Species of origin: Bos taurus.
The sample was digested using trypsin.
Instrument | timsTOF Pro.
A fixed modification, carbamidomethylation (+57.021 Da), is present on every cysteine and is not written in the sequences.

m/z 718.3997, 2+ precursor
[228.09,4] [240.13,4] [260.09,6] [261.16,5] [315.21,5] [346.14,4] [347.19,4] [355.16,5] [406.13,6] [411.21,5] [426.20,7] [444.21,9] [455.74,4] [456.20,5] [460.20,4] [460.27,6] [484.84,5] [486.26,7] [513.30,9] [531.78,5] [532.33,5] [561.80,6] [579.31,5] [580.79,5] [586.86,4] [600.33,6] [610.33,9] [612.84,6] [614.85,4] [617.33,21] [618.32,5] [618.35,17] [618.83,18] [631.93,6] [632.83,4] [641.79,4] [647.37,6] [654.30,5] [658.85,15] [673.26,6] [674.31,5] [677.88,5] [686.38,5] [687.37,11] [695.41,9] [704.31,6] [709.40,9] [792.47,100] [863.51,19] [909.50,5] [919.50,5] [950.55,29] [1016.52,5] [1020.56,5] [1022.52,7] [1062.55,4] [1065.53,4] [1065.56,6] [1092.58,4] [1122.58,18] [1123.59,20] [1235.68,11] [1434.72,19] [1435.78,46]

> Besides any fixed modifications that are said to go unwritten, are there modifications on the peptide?
None.

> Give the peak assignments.
261.16 = y2 +NK | 695.41 = y6 | 792.47 = y7 +P | 863.51 = y8 +A | 950.55 = y9 +S | 1065.56 = y10 +D | 1122.58 = y11 +G | 561.80 = y11++ | 1235.68 = y12 +L | 618.35 = y12++ | 486.26 = b5 | 1062.55 = b11 | 531.78 = b11++ | 709.40 = precursor-H2O++ | 240.13 = int(APA) | 260.09 = int(GDS) | 532.33 = int(PALHL) | 1123.59 = y11 13C

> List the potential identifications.
SLLGDSAPALHLNK
Assignment confidence: firm

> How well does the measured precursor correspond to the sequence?
By calculation the m/z is 718.3988, which means an error of +1.2 ppm.

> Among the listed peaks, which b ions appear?
b5 and b11.